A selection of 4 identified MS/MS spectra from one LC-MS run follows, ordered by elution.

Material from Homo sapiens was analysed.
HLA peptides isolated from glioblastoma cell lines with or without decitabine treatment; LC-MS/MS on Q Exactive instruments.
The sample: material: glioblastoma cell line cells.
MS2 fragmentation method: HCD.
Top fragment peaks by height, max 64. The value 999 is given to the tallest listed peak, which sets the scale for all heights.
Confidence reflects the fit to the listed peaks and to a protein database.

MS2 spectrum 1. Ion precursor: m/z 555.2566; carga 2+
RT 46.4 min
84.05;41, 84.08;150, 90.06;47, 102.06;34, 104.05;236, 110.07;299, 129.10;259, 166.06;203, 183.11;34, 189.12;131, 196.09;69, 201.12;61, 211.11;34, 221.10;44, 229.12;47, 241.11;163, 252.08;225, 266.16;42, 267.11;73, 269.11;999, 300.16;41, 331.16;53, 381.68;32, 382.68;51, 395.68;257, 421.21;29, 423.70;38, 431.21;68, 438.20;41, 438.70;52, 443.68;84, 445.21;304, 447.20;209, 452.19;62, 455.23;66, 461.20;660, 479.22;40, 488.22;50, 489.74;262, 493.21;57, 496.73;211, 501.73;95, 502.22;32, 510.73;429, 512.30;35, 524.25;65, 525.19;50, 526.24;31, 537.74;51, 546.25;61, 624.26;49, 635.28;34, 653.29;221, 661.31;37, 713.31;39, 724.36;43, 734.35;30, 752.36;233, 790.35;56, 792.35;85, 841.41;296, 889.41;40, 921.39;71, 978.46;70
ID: MHKEEHEVA
Confidence in the match: almost certain, 99%
Next best: n/a
Explained peaks:
84.05;41 (E-H2O immonium), 84.08;150 (K-NH3 immonium), 90.06;47 (y1), 102.06;34 (E immonium), 104.05;236 (M immonium), 110.07;299 (H immonium), 129.10;259 (unknown), 166.06;203 (unknown), 183.11;34 (unknown), 189.12;131 (y2), 196.09;69 (unknown), 201.12;61 (int. EV-CO), 211.11;34 (int. EV-H2O), 221.10;44 (unknown), 229.12;47 (int. EV), 241.11;163 (a2), 252.08;225 (unknown), 266.16;42 (int. HK), 267.11;73 (int. EH), 269.11;999 (b2), 300.16;41 (y3-H2O), 331.16;53 (unknown), 381.68;32 (unknown), 382.68;51 (unknown), 395.68;257 (unknown), 421.21;29 (y7++), 423.70;38 (unknown), 431.21;68 (unknown), 438.20;41 (unknown), 438.70;52 (unknown), 443.68;84 (unknown), 445.21;304 (unknown), 447.20;209 (unknown), 452.19;62 (b7-H2O++), 455.23;66 (y4), 461.20;660 (b7++), 479.22;40 (unknown), 488.22;50 (unknown), 489.74;262 (y8++), 493.21;57 (unknown), 496.73;211 (unknown), 501.73;95 (b8-H2O++), 502.22;32 (b8-NH3++), 510.73;429 (b8++), 512.30;35 (unknown), 524.25;65 (int. HKEE), 525.19;50 (int. EEHE), 526.24;31 (b4), 537.74;51 (unknown), 546.25;61 (p-H2O++), 624.26;49 (unknown), 635.28;34 (unknown), 653.29;221 (unknown), 661.31;37 (unknown), 713.31;39 (y6), 724.36;43 (unknown), 734.35;30 (unknown), 752.36;233 (unknown), 790.35;56 (unknown), 792.35;85 (b6), 841.41;296 (y7), 889.41;40 (unknown), 921.39;71 (b7), 978.46;70 (y8)

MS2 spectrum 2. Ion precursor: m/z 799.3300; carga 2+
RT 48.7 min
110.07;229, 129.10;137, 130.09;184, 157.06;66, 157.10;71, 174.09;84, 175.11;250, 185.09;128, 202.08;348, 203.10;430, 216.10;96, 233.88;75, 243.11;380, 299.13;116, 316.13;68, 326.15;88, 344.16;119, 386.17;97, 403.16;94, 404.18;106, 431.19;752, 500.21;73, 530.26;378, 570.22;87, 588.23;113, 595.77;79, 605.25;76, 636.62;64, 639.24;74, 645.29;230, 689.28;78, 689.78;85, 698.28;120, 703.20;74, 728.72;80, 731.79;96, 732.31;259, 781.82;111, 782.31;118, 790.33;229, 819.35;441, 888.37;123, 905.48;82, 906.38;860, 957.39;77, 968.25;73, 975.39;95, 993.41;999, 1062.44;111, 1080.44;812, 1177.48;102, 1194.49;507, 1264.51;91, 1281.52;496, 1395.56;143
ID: TTNSNSSSSSDVSTHS
Confidence in the match: highly likely, 90%
Next best: n/a
Explained peaks:
110.07;229 (H immonium), 129.10;137 (unknown), 130.09;184 (unknown), 157.06;66 (unknown), 157.10;71 (unknown), 174.09;84 (int. NS-CO), 175.11;250 (a2), 185.09;128 (b2-H2O), 202.08;348 (int. NS), 203.10;430 (b2), 216.10;96 (int. TN), 233.88;75 (unknown), 243.11;380 (y2), 299.13;116 (b3-H2O), 316.13;68 (int. NSN), 326.15;88 (y3-H2O), 344.16;119 (y3), 386.17;97 (b4-H2O), 403.16;94 (int. NSNS), 404.18;106 (b4), 431.19;752 (y4), 500.21;73 (b5-H2O), 530.26;378 (y5), 570.22;87 (unknown), 588.23;113 (b6-NH3), 595.77;79 (unknown), 605.25;76 (b6), 636.62;64 (unknown), 639.24;74 (unknown), 645.29;230 (y6), 689.28;78 (y14-H2O++), 689.78;85 (y14-NH3++), 698.28;120 (y14++), 703.20;74 (unknown), 728.72;80 (unknown), 731.79;96 (unknown), 732.31;259 (y7), 781.82;111 (unknown), 782.31;118 (unknown), 790.33;229 (p-H2O++), 819.35;441 (y8), 888.37;123 (y9-H2O), 905.48;82 (unknown), 906.38;860 (y9), 957.39;77 (unknown), 968.25;73 (unknown), 975.39;95 (y10-H2O), 993.41;999 (y10), 1062.44;111 (y11-H2O), 1080.44;812 (y11), 1177.48;102 (y12-NH3), 1194.49;507 (y12), 1264.51;91 (y13-NH3), 1281.52;496 (y13), 1395.56;143 (y14)

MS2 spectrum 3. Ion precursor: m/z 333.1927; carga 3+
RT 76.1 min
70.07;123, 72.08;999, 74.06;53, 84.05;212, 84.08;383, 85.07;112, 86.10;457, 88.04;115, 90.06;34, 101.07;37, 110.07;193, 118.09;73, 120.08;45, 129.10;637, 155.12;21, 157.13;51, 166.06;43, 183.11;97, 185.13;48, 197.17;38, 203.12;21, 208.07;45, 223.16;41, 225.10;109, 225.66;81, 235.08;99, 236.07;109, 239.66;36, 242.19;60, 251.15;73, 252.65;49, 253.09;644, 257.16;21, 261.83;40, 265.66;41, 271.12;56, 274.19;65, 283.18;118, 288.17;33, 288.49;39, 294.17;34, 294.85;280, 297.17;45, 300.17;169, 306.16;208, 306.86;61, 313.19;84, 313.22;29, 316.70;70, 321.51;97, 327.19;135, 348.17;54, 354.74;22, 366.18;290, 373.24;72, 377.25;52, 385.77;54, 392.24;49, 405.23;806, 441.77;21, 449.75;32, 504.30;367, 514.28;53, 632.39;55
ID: DHLKVMRV
Confidence in the match: almost certain, 99%
Next best: n/a
Explained peaks:
70.07;123 (unknown), 72.08;999 (V immonium), 74.06;53 (unknown), 84.05;212 (unknown), 84.08;383 (K-NH3 immonium), 85.07;112 (unknown), 86.10;457 (L/I immonium), 88.04;115 (a1), 90.06;34 (unknown), 101.07;37 (unknown), 110.07;193 (H immonium), 118.09;73 (y1), 120.08;45 (unknown), 129.10;637 (unknown), 155.12;21 (unknown), 157.13;51 (unknown), 166.06;43 (unknown), 183.11;97 (unknown), 185.13;48 (unknown), 197.17;38 (unknown), 203.12;21 (y3++), 208.07;45 (unknown), 223.16;41 (int. HL-CO), 225.10;109 (a2), 225.66;81 (unknown), 235.08;99 (b2-H2O), 236.07;109 (unknown), 239.66;36 (unknown), 242.19;60 (int. LK), 251.15;73 (int. HL), 252.65;49 (y4++), 253.09;644 (b2), 257.16;21 (y2-NH3), 261.83;40 (unknown), 265.66;41 (unknown), 271.12;56 (unknown), 274.19;65 (y2), 283.18;118 (unknown), 288.17;33 (b5-H2O++), 288.49;39 (unknown), 294.17;34 (unknown), 294.85;280 (y7+++), 297.17;45 (b5++), 300.17;169 (unknown), 306.16;208 (unknown), 306.86;61 (unknown), 313.19;84 (unknown), 313.22;29 (unknown), 316.70;70 (y5++), 321.51;97 (unknown), 327.19;135 (p-H2O+++), 348.17;54 (b3-H2O), 354.74;22 (unknown), 366.18;290 (b3), 373.24;72 (y6++), 377.25;52 (unknown), 385.77;54 (unknown), 392.24;49 (unknown), 405.23;806 (y3), 441.77;21 (y7++), 449.75;32 (unknown), 504.30;367 (y4), 514.28;53 (unknown), 632.39;55 (y5)

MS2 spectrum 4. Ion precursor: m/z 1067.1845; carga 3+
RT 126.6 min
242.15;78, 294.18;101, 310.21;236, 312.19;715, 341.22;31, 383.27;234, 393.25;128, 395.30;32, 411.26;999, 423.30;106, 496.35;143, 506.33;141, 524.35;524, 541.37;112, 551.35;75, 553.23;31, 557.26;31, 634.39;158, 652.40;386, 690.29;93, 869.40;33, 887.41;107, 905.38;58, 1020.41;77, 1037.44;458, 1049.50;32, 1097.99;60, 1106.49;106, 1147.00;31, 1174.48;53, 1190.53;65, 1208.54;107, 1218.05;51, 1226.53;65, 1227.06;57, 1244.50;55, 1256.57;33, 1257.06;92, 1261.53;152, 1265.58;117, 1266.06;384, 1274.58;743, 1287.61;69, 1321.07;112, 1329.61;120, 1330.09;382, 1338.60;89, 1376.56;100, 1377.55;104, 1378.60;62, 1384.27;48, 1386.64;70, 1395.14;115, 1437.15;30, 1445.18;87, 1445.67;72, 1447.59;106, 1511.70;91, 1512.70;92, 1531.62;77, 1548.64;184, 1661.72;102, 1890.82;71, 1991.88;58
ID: TPIVIQPASATETTQLTADSHPSYHTDGFN
Confidence in the match: almost certain, 99%
Next best: n/a
Explained peaks:
242.15;78 (int. IQ), 294.18;101 (b3-H2O), 310.21;236 (int. PIV), 312.19;715 (b3), 341.22;31 (int. VIQ), 383.27;234 (a4), 393.25;128 (b4-H2O), 395.30;32 (unknown), 411.26;999 (b4), 423.30;106 (int. PIVI), 496.35;143 (a5), 506.33;141 (b5-H2O), 524.35;524 (b5), 541.37;112 (unknown), 551.35;75 (int. PIVIQ), 553.23;31 (y5), 557.26;31 (int. PASATE), 634.39;158 (b6-H2O), 652.40;386 (b6), 690.29;93 (y6), 869.40;33 (unknown), 887.41;107 (unknown), 905.38;58 (unknown), 1020.41;77 (y9-NH3), 1037.44;458 (y9), 1049.50;32 (unknown), 1097.99;60 (unknown), 1106.49;106 (unknown), 1147.00;31 (y21++), 1174.48;53 (y10), 1190.53;65 (y22++), 1208.54;107 (unknown), 1218.05;51 (unknown), 1226.53;65 (unknown), 1227.06;57 (unknown), 1244.50;55 (y11-NH3), 1256.57;33 (unknown), 1257.06;92 (unknown), 1261.53;152 (y11), 1265.58;117 (unknown), 1266.06;384 (y24-NH3++), 1274.58;743 (y24++), 1287.61;69 (unknown), 1321.07;112 (unknown), 1329.61;120 (y25-H2O++), 1330.09;382 (y25-NH3++), 1338.60;89 (y25++), 1376.56;100 (y12), 1377.55;104 (unknown), 1378.60;62 (unknown), 1384.27;48 (unknown), 1386.64;70 (y26-NH3++), 1395.14;115 (y26++), 1437.15;30 (unknown), 1445.18;87 (unknown), 1445.67;72 (unknown), 1447.59;106 (y13), 1511.70;91 (unknown), 1512.70;92 (unknown), 1531.62;77 (y14-NH3), 1548.64;184 (y14), 1661.72;102 (y15), 1890.82;71 (y17), 1991.88;58 (y18)